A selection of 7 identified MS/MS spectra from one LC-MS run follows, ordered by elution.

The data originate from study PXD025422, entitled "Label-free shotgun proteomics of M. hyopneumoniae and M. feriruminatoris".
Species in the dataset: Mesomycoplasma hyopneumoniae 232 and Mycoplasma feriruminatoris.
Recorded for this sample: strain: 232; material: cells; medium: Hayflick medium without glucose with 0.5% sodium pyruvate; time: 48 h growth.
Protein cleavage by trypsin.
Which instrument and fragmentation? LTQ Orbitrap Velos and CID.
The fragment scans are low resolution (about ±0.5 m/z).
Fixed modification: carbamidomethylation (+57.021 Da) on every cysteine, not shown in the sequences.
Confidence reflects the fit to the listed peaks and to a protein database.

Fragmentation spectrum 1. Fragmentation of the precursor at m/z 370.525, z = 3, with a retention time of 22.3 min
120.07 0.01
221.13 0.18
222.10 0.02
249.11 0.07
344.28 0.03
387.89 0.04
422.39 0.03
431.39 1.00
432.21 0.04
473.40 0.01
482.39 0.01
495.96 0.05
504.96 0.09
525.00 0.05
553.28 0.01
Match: TFSGGERVEK
Estimated confidence: 0.90
Other contenders: none
Formula: C47H76N14O17
Fragment ions:
120.07 0.01 "immonium F"
221.13 0.18 "a2 or y5+++"
222.10 0.02 "n/a"
249.11 0.07 "b2"
344.28 0.03 "n/a"
387.89 0.04 "y7++"
422.39 0.03 "y8-H2O++"
431.39 1.00 "y8++"
432.21 0.04 "n/a"
473.40 0.01 "n/a"
482.39 0.01 "n/a"
495.96 0.05 "y9-H2O++"
504.96 0.09 "y9++"
525.00 0.05 "n/a"
553.28 0.01 "n/a"

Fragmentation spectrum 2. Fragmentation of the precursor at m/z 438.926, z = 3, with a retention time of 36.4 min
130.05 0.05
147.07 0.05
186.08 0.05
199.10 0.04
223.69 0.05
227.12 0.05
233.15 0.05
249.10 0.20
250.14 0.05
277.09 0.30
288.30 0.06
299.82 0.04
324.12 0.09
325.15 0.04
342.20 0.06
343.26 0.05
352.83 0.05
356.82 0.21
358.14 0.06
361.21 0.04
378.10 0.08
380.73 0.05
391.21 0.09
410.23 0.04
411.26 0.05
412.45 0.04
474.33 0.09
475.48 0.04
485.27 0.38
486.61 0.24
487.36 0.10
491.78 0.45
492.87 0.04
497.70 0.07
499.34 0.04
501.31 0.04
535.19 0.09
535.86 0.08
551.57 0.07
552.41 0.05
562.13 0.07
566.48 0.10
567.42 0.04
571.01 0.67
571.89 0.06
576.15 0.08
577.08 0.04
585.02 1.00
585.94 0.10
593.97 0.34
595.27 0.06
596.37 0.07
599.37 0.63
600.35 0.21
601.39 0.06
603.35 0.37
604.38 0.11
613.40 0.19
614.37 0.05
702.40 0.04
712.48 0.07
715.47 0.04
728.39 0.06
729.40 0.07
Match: GRFIEVNRPVK
Estimated confidence: 0.99
Other contenders: none
Formula: C59H99N19O15
Fragment ions:
130.05 0.05 "n/a"
147.07 0.05 "y1"
186.08 0.05 "n/a"
199.10 0.04 "n/a"
223.69 0.05 "n/a"
227.12 0.05 "n/a"
233.15 0.05 "n/a"
249.10 0.20 "n/a"
250.14 0.05 "n/a"
277.09 0.30 "n/a"
288.30 0.06 "n/a"
299.82 0.04 "n/a"
324.12 0.09 "n/a"
325.15 0.04 "n/a"
342.20 0.06 "n/a"
343.26 0.05 "n/a"
352.83 0.05 "n/a"
356.82 0.21 "y6++"
358.14 0.06 "n/a"
361.21 0.04 "b3"
378.10 0.08 "n/a"
380.73 0.05 "n/a"
391.21 0.09 "n/a"
410.23 0.04 "n/a"
411.26 0.05 "n/a"
412.45 0.04 "n/a"
474.33 0.09 "b4"
475.48 0.04 "n/a"
485.27 0.38 "n/a"
486.61 0.24 "b8++"
487.36 0.10 "n/a"
491.78 0.45 "n/a"
492.87 0.04 "n/a"
497.70 0.07 "n/a"
499.34 0.04 "y4"
501.31 0.04 "n/a"
535.19 0.09 "b9++"
535.86 0.08 "n/a"
551.57 0.07 "n/a"
552.41 0.05 "n/a"
562.13 0.07 "n/a"
566.48 0.10 "n/a"
567.42 0.04 "n/a"
571.01 0.67 "n/a"
571.89 0.06 "n/a"
576.15 0.08 "n/a"
577.08 0.04 "n/a"
585.02 1.00 "b10++"
585.94 0.10 "n/a"
593.97 0.34 "n/a"
595.27 0.06 "n/a"
596.37 0.07 "n/a"
599.37 0.63 "n/a"
600.35 0.21 "n/a"
601.39 0.06 "n/a"
603.35 0.37 "b5"
604.38 0.11 "b5 isotope"
613.40 0.19 "y5"
614.37 0.05 "y5 isotope"
702.40 0.04 "b6"
712.48 0.07 "y6"
715.47 0.04 "n/a"
728.39 0.06 "n/a"
729.40 0.07 "n/a"

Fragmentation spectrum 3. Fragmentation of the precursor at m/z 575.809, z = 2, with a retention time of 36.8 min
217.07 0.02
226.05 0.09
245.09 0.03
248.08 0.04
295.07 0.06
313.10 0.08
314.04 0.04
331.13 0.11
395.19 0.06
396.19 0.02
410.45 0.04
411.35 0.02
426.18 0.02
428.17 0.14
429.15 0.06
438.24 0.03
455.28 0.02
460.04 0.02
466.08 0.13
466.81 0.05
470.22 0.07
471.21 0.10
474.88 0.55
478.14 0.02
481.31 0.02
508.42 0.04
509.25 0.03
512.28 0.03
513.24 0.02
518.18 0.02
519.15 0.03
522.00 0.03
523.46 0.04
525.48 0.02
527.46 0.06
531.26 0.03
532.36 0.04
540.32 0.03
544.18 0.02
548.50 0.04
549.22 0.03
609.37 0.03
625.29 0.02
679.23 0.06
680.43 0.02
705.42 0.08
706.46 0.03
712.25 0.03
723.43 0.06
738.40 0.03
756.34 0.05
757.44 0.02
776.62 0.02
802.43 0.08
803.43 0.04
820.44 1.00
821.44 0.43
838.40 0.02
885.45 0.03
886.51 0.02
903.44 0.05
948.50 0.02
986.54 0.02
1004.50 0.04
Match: SDKPNTLFTK
Estimated confidence: 0.99
Other contenders: none
Formula: C51H83N13O17
Fragment ions:
217.07 0.02 "n/a"
226.05 0.09 "n/a"
245.09 0.03 "n/a"
248.08 0.04 "y2"
295.07 0.06 "n/a"
313.10 0.08 "b3-H2O"
314.04 0.04 "n/a"
331.13 0.11 "b3"
395.19 0.06 "y3"
396.19 0.02 "n/a"
410.45 0.04 "n/a"
411.35 0.02 "n/a"
426.18 0.02 "n/a"
428.17 0.14 "b4"
429.15 0.06 "n/a"
438.24 0.03 "n/a"
455.28 0.02 "n/a"
460.04 0.02 "n/a"
466.08 0.13 "n/a"
466.81 0.05 "n/a"
470.22 0.07 "n/a"
471.21 0.10 "n/a"
474.88 0.55 "y8++"
478.14 0.02 "n/a"
481.31 0.02 "n/a"
508.42 0.04 "y4"
509.25 0.03 "n/a"
512.28 0.03 "n/a"
513.24 0.02 "n/a"
518.18 0.02 "n/a"
519.15 0.03 "n/a"
522.00 0.03 "n/a"
523.46 0.04 "n/a"
525.48 0.02 "n/a"
527.46 0.06 "n/a"
531.26 0.03 "n/a"
532.36 0.04 "n/a"
540.32 0.03 "n/a"
544.18 0.02 "n/a"
548.50 0.04 "n/a"
549.22 0.03 "n/a"
609.37 0.03 "y5"
625.29 0.02 "b6-H2O"
679.23 0.06 "n/a"
680.43 0.02 "n/a"
705.42 0.08 "y6-H2O"
706.46 0.03 "y6-H2O isotope"
712.25 0.03 "n/a"
723.43 0.06 "y6"
738.40 0.03 "b7-H2O"
756.34 0.05 "b7"
757.44 0.02 "b7 isotope"
776.62 0.02 "n/a"
802.43 0.08 "y7-H2O"
803.43 0.04 "n/a"
820.44 1.00 "y7"
821.44 0.43 "y7 isotope"
838.40 0.02 "n/a"
885.45 0.03 "b8-H2O"
886.51 0.02 "n/a"
903.44 0.05 "b8"
948.50 0.02 "y8"
986.54 0.02 "b9-H2O"
1004.50 0.04 "b9"

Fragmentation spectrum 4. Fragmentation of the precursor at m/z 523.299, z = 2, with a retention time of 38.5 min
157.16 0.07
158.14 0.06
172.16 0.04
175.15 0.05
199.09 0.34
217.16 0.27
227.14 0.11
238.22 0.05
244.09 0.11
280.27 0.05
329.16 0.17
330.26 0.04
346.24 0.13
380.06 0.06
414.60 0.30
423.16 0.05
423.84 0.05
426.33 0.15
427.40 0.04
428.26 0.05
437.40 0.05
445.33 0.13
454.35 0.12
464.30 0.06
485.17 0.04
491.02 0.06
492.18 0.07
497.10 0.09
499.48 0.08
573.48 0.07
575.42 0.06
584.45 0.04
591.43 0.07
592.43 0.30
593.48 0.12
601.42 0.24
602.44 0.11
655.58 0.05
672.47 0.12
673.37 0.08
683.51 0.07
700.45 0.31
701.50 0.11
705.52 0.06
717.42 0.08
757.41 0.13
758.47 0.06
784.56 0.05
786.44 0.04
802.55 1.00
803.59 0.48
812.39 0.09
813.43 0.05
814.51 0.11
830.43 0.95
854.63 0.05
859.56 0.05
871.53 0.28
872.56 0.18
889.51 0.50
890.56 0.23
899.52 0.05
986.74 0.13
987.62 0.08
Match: RSPIFVGGGR
Estimated confidence: 0.99
Other contenders: none
Formula: C46H76N16O12
Fragment ions:
157.16 0.07 "y1-H2O"
158.14 0.06 "n/a"
172.16 0.04 "n/a"
175.15 0.05 "y1"
199.09 0.34 "n/a"
217.16 0.27 "n/a"
227.14 0.11 "b2-NH3"
238.22 0.05 "n/a"
244.09 0.11 "b2"
280.27 0.05 "n/a"
329.16 0.17 "y4-NH3"
330.26 0.04 "n/a"
346.24 0.13 "y4"
380.06 0.06 "n/a"
414.60 0.30 "n/a"
423.16 0.05 "n/a"
423.84 0.05 "n/a"
426.33 0.15 "a4"
427.40 0.04 "n/a"
428.26 0.05 "y5-NH3"
437.40 0.05 "b4-NH3"
445.33 0.13 "y5"
454.35 0.12 "b4"
464.30 0.06 "n/a"
485.17 0.04 "n/a"
491.02 0.06 "n/a"
492.18 0.07 "n/a"
497.10 0.09 "n/a"
499.48 0.08 "n/a"
573.48 0.07 "a5"
575.42 0.06 "y6-NH3"
584.45 0.04 "b5-NH3"
591.43 0.07 "n/a"
592.43 0.30 "y6"
593.48 0.12 "y6 isotope"
601.42 0.24 "b5"
602.44 0.11 "b5 isotope"
655.58 0.05 "n/a"
672.47 0.12 "a6"
673.37 0.08 "n/a"
683.51 0.07 "b6-NH3"
700.45 0.31 "b6"
701.50 0.11 "b6 isotope"
705.52 0.06 "y7"
717.42 0.08 "n/a"
757.41 0.13 "b7"
758.47 0.06 "b7 isotope"
784.56 0.05 "n/a"
786.44 0.04 "n/a"
802.55 1.00 "y8"
803.59 0.48 "y8 isotope"
812.39 0.09 "n/a"
813.43 0.05 "n/a"
814.51 0.11 "b8"
830.43 0.95 "n/a"
854.63 0.05 "n/a"
859.56 0.05 "n/a"
871.53 0.28 "b9"
872.56 0.18 "n/a"
889.51 0.50 "y9"
890.56 0.23 "y9 isotope"
899.52 0.05 "n/a"
986.74 0.13 "n/a"
987.62 0.08 "n/a"

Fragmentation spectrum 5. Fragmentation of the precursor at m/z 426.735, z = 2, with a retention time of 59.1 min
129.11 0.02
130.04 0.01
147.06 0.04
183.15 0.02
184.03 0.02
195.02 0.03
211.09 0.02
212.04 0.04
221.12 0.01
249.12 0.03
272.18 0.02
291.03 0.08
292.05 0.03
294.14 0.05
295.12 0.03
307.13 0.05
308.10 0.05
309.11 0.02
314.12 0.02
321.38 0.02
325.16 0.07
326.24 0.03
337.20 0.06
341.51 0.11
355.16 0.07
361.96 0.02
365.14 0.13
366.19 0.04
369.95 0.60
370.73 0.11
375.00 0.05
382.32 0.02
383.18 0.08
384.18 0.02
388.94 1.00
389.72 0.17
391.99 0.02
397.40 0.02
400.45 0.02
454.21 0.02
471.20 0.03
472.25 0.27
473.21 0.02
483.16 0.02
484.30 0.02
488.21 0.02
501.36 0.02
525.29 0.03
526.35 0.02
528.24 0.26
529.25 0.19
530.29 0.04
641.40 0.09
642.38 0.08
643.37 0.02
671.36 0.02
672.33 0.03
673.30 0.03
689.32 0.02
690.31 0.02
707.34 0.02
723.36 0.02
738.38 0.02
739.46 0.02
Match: NPLYAFK
Estimated confidence: 0.99
Other contenders: none
Formula: C42H61N9O10
Fragment ions:
129.11 0.02 "y1-H2O"
130.04 0.01 "n/a"
147.06 0.04 "y1"
183.15 0.02 "n/a"
184.03 0.02 "a2"
195.02 0.03 "b2-NH3"
211.09 0.02 "n/a"
212.04 0.04 "b2"
221.12 0.01 "n/a"
249.12 0.03 "n/a"
272.18 0.02 "n/a"
291.03 0.08 "n/a"
292.05 0.03 "n/a"
294.14 0.05 "y2"
295.12 0.03 "n/a"
307.13 0.05 "b3-H2O"
308.10 0.05 "b3-NH3"
309.11 0.02 "n/a"
314.12 0.02 "n/a"
321.38 0.02 "n/a"
325.16 0.07 "b3"
326.24 0.03 "n/a"
337.20 0.06 "n/a"
341.51 0.11 "n/a"
355.16 0.07 "n/a"
361.96 0.02 "n/a"
365.14 0.13 "y3"
366.19 0.04 "y3 isotope"
369.95 0.60 "y6++"
370.73 0.11 "n/a"
375.00 0.05 "n/a"
382.32 0.02 "n/a"
383.18 0.08 "n/a"
384.18 0.02 "n/a"
388.94 1.00 "n/a"
389.72 0.17 "n/a"
391.99 0.02 "n/a"
397.40 0.02 "n/a"
400.45 0.02 "n/a"
454.21 0.02 "n/a"
471.20 0.03 "b4-NH3"
472.25 0.27 "n/a"
473.21 0.02 "n/a"
483.16 0.02 "n/a"
484.30 0.02 "n/a"
488.21 0.02 "b4"
501.36 0.02 "n/a"
525.29 0.03 "n/a"
526.35 0.02 "n/a"
528.24 0.26 "y4"
529.25 0.19 "n/a"
530.29 0.04 "n/a"
641.40 0.09 "y5"
642.38 0.08 "n/a"
643.37 0.02 "n/a"
671.36 0.02 "n/a"
672.33 0.03 "n/a"
673.30 0.03 "n/a"
689.32 0.02 "b6-NH3"
690.31 0.02 "n/a"
707.34 0.02 "n/a"
723.36 0.02 "n/a"
738.38 0.02 "y6"
739.46 0.02 "n/a"

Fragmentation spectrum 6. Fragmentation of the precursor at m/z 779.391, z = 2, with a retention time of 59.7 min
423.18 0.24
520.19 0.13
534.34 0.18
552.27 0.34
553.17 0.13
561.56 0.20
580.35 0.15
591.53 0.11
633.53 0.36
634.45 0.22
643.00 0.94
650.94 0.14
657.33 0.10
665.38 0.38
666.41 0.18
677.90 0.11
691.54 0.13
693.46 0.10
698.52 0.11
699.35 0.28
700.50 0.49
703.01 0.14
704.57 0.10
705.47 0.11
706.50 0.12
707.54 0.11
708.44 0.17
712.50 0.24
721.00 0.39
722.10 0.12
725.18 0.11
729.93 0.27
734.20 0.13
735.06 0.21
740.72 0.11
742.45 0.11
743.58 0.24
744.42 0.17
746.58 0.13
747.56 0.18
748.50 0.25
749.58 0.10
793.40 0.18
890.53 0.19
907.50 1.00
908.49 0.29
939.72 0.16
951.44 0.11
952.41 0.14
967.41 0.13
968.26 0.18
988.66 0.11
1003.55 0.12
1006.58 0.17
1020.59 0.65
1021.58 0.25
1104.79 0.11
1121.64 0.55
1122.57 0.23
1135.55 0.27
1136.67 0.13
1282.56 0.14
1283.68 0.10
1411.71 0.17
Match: ASDYTINKIEFEK
Estimated confidence: 0.99
Other contenders: none
Formula: C70H108N16O24
Fragment ions:
423.18 0.24 "y3"
520.19 0.13 "b5-H2O"
534.34 0.18 "n/a"
552.27 0.34 "y4"
553.17 0.13 "y4 isotope"
561.56 0.20 "y9++"
580.35 0.15 "n/a"
591.53 0.11 "n/a"
633.53 0.36 "n/a"
634.45 0.22 "n/a"
643.00 0.94 "y10++"
650.94 0.14 "n/a"
657.33 0.10 "n/a"
665.38 0.38 "y5"
666.41 0.18 "y5 isotope"
677.90 0.11 "n/a"
691.54 0.13 "n/a"
693.46 0.10 "n/a"
698.52 0.11 "n/a"
699.35 0.28 "n/a"
700.50 0.49 "y11++"
703.01 0.14 "n/a"
704.57 0.10 "n/a"
705.47 0.11 "n/a"
706.50 0.12 "n/a"
707.54 0.11 "n/a"
708.44 0.17 "n/a"
712.50 0.24 "n/a"
721.00 0.39 "n/a"
722.10 0.12 "n/a"
725.18 0.11 "n/a"
729.93 0.27 "n/a"
734.20 0.13 "n/a"
735.06 0.21 "n/a"
740.72 0.11 "n/a"
742.45 0.11 "n/a"
743.58 0.24 "n/a"
744.42 0.17 "n/a"
746.58 0.13 "n/a"
747.56 0.18 "n/a"
748.50 0.25 "n/a"
749.58 0.10 "n/a"
793.40 0.18 "y6"
890.53 0.19 "n/a"
907.50 1.00 "y7"
908.49 0.29 "y7 isotope"
939.72 0.16 "n/a"
951.44 0.11 "n/a"
952.41 0.14 "n/a"
967.41 0.13 "n/a"
968.26 0.18 "n/a"
988.66 0.11 "n/a"
1003.55 0.12 "y8-NH3"
1006.58 0.17 "b9"
1020.59 0.65 "y8"
1021.58 0.25 "y8 isotope"
1104.79 0.11 "n/a"
1121.64 0.55 "y9"
1122.57 0.23 "y9 isotope"
1135.55 0.27 "b10"
1136.67 0.13 "b10 isotope"
1282.56 0.14 "b11"
1283.68 0.10 "b11 isotope"
1411.71 0.17 "b12"

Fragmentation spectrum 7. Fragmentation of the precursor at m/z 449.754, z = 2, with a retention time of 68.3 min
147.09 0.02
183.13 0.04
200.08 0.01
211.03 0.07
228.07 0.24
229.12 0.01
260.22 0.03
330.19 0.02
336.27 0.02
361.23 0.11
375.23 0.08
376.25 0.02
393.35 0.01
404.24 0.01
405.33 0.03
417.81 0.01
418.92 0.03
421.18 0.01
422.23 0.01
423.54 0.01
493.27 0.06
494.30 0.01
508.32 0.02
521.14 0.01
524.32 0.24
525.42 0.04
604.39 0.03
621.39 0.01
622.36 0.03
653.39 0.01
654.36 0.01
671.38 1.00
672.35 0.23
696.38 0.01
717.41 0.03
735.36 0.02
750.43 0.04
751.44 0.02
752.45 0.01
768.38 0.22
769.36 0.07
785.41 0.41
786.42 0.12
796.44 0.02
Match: INFYTLK
Estimated confidence: 0.99
Other contenders: none
Formula: C44H67N9O11
Fragment ions:
147.09 0.02 "y1"
183.13 0.04 "n/a"
200.08 0.01 "n/a"
211.03 0.07 "b2-NH3"
228.07 0.24 "b2"
229.12 0.01 "n/a"
260.22 0.03 "y2"
330.19 0.02 "n/a"
336.27 0.02 "n/a"
361.23 0.11 "y3"
375.23 0.08 "b3"
376.25 0.02 "b3 isotope"
393.35 0.01 "n/a"
404.24 0.01 "n/a"
405.33 0.03 "n/a"
417.81 0.01 "n/a"
418.92 0.03 "n/a"
421.18 0.01 "n/a"
422.23 0.01 "n/a"
423.54 0.01 "n/a"
493.27 0.06 "n/a"
494.30 0.01 "n/a"
508.32 0.02 "n/a"
521.14 0.01 "n/a"
524.32 0.24 "y4"
525.42 0.04 "y4 isotope"
604.39 0.03 "n/a"
621.39 0.01 "n/a"
622.36 0.03 "b5-NH3"
653.39 0.01 "n/a"
654.36 0.01 "n/a"
671.38 1.00 "y5"
672.35 0.23 "y5 isotope"
696.38 0.01 "n/a"
717.41 0.03 "n/a"
735.36 0.02 "b6-NH3"
750.43 0.04 "n/a"
751.44 0.02 "n/a"
752.45 0.01 "n/a"
768.38 0.22 "y6-NH3"
769.36 0.07 "y6-NH3 isotope"
785.41 0.41 "y6"
786.42 0.12 "y6 isotope"
796.44 0.02 "n/a"